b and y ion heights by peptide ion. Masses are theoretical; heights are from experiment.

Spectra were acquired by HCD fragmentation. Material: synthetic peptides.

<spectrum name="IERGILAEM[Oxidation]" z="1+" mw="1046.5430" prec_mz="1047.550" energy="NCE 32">
<m_z>166.053 243.134 399.235 456.257 479.217 569.341 682.425 753.462 805.424 882.504</m_z>
<i>3 5 48 5 6 12 10 19 16 100</i>
<assignment>"y1" "b2" "b3" "b4" "y4" "b5" "b6" "b7" "y7" "b8"</assignment>
</spectrum>

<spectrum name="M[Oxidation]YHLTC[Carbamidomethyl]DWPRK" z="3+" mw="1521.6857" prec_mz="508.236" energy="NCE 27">
<m_z>147.113 200.637 293.677 303.214 311.106 331.652 351.190 400.267 411.667 431.205 448.165 469.181 481.729 538.271 561.249 562.220 586.346 606.801 662.297 688.332 701.373 822.327 861.404 937.354 962.451 1075.535 1123.434</m_z>
<i>7 10 63 3 10 4 5 100 1 9 12 9 18 32 8 4 34 82 11 16 17 3 8 48 10 3 1</i>
<assignment>"y1" "y3(2+)" "y4(2+)" "y2" "b2" "b5(2+)" "y5(2+)" "y3" "b6(2+)" "y6(2+)" "b3" "b7(2+)" "y7(2+)" "y8(2+)" "b4" "b8(2+)" "y4" "y9(2+)" "b5" "y10(2+)" "y5" "b6" "y6" "b7" "y7" "y8" "b8"</assignment>
</spectrum>

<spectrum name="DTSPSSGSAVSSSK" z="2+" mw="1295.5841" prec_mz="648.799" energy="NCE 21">
<m_z>147.113 217.082 234.145 304.114 321.177 401.167 408.209 448.720 497.246 507.277 540.762 575.231 578.314 591.286 632.252 665.346 719.284 722.368 790.321 809.400 889.390 896.432 976.422 993.485 1063.454 1080.517 1150.486</m_z>
<i>1 6 1 6 2 1 8 1 100 2 56 2 2 1 1 2 1 7 1 4 3 4 1 28 1 6 1</i>
<assignment>"y1" "b2" "y2" "b3" "y3" "b4" "y4" "y10(2+)" "y11(2+)" "y5" "y12(2+)" "b6" "y6" "y13(2+)" "b7" "y7" "b8" "y8" "b9" "y9" "b10" "y10" "b11" "y11" "b12" "y12" "b13"</assignment>
</spectrum>

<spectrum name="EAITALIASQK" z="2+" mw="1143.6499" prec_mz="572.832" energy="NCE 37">
<m_z>147.113 201.087 275.171 314.171 362.203 433.241 546.325 659.409 730.446 831.493 944.578</m_z>
<i>59 100 22 14 76 77 79 61 59 93 15</i>
<assignment>"y1" "b2" "y2" "b3" "y3" "y4" "y5" "y6" "y7" "y8" "y9"</assignment>
</spectrum>

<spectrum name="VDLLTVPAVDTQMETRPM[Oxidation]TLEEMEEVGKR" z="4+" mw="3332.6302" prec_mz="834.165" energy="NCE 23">
<m_z>175.119 215.103 328.187 441.271 542.318 641.387 771.029 842.394 866.073 898.424 931.447 965.130 975.967 1002.824 1041.487 1105.516 1106.515 1156.040 1213.553 1263.088 1298.606 1347.133</m_z>
<i>5 5 21 3 3 6 2 3 2 100 18 7 2 3 2 2 2 3 5 3 2 8</i>
<assignment>"y1" "b2" "b3" "b4" "b5" "b6" "y19(3+)" "y21(3+)" "y22(3+)" "y23(3+)" "y24(3+)" "y25(3+)" "y16(2+)" "y26(3+)" "y17(2+)" "y18(2+)" "y9" "y19(2+)" "y20(2+)" "y21(2+)" "y22(2+)" "y23(2+)"</assignment>
</spectrum>

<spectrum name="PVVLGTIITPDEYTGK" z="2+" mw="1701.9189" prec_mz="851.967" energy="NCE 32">
<m_z>147.113 197.128 204.134 296.197 305.182 409.281 466.302 468.245 567.350 597.288 809.368 910.415 1023.499 1136.583 1237.631 1294.652 1407.737 1506.805</m_z>
<i>16 100 11 98 10 11 12 11 11 16 80 55 45 21 15 50 25 11</i>
<assignment>"y1" "b2" "y2" "b3" "y3" "b4" "b5" "y4" "b6" "y5" "y7" "y8" "y9" "y10" "y11" "y12" "y13" "y14"</assignment>
</spectrum>

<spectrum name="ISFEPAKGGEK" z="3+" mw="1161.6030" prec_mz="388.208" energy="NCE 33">
<m_z>147.113 201.123 333.177 343.695 390.198 408.217 518.293 525.267 589.330 686.383 773.419 815.426</m_z>
<i>36 11 4 33 39 4 28 3 21 100 2 14</i>
<assignment>"y1" "b2" "y3" "y7(2+)" "y4" "y8(2+)" "y5" "y10(2+)" "y6" "y7" "b7" "y8"</assignment>
</spectrum>